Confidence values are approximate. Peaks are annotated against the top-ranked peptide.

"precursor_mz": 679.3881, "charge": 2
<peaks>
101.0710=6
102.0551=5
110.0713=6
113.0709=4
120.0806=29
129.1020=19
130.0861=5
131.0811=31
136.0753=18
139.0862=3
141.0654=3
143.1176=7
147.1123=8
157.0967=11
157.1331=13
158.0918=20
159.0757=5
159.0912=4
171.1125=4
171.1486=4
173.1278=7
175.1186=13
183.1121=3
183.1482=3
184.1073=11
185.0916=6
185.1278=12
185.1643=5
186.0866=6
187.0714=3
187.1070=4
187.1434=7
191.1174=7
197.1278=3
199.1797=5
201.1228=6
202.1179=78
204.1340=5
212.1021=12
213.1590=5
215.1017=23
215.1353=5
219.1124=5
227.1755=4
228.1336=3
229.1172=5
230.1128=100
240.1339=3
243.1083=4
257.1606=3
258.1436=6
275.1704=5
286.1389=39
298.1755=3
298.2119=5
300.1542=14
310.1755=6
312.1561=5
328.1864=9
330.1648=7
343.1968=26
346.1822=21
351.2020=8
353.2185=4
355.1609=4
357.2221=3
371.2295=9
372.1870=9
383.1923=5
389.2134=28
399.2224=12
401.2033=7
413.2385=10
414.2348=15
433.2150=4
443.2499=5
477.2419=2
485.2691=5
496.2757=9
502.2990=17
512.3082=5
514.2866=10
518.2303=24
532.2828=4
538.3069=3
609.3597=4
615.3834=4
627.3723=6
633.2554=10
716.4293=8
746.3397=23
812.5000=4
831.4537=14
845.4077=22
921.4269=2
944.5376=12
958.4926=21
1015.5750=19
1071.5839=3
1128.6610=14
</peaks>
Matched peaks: {"101.07": "immonium Q", "129.10": "y1-H2O", "130.09": "y1-NH3", "131.08": "a1", "147.11": "y1", "159.08": "b1", "202.12": "a2", "212.10": "b2-H2O", "230.11": "b2", "257.16": "y2-H2O", "258.14": "y2-NH3", "275.17": "y2", "298.21": "int(IAI)", "300.15": "int(AID)", "312.16": "int(IDT-H2O)", "330.16": "int(IDT)", "343.20": "b3", "372.19": "y3-NH3", "389.21": "y3", "401.20": "int(AIDT)", "413.24": "int(IAID)", "414.23": "b4", "443.25": "int(IDTI)", "485.27": "y4-NH3", "502.30": "y4", "615.38": "y5", "716.43": "y6", "831.45": "y7", "944.54": "y8", "1015.58": "y9", "1128.66": "y10"}
Assignment: [+57.0215]-TAIAIDTIINQK
Posterior probability: 85%
Other candidates: none of these (15%)
Modifications: carbamidomethylation on the N-terminus | Chemical formula: C59H104N16O20 | Share of listed intensity explained: 47% | Backbone bonds with an ion: 11 of 11 | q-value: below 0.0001 | Observed mass: 1356.762 Da | Residues the ladder does not order: none

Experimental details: Biological source: Phaeodactylum tricornutum. Recorded for this sample: material: cells. Proteolysis: trypsin. These spectra were measured on Q Exactive Plus.